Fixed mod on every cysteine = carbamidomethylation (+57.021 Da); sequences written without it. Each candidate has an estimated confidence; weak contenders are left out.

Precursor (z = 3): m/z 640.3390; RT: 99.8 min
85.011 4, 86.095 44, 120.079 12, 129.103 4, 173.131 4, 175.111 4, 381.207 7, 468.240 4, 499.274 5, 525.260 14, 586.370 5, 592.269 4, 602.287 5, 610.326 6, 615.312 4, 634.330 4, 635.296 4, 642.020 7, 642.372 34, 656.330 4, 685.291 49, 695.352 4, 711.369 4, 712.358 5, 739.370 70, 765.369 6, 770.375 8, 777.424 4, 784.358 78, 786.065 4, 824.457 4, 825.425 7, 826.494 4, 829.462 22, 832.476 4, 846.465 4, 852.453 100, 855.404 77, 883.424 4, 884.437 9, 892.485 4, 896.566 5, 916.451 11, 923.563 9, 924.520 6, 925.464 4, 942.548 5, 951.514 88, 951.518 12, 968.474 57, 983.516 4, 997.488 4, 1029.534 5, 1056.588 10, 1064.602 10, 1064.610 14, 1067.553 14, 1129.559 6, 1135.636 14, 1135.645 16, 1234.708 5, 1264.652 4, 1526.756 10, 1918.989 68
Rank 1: (pyro)-QRTIAGEIVLAVCGSSFK
Estimated confidence: 99%
Calculated monoisotopic mass: 1917.9982 Da | Mass error: -1.6 ppm | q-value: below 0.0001 | Protein's organism: Pseudomonas fluorescens | Residues whose order the peaks leave open: Q1-G6, S16-K18
What each peak is: b8 852.45; y7 784.36; y8 855.40; b7 739.37; p 1918.99; y9 968.47; y6 685.29; immonium L/I 86.10; b11 1135.65; b10 1064.61; y5 525.26; y10 1067.55; b9 951.52; immonium F 120.08; y3 381.21; b6 610.33; b12 1234.71; p-H2O+++ 634.33; y4 468.24; a7 711.37; y1-H2O 129.10; a8 824.46

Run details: Origin (species): Pseudomonas fluorescens. Pseudomonas fluorescens isolates from an apple packhouse that inhibit Listeria on solid media were profiled by whole-cell lysate proteomics to compare secretion system proteins, especially the type VI secretion system, among strains. Four strains were analysed. Recorded for this sample: material: cells; medium: BHI broth; time: 24 h growth; extract: whole-cell lysate, tryptic digest. Enzymatic digestion was performed using trypsin. Run on TripleTOF 6600.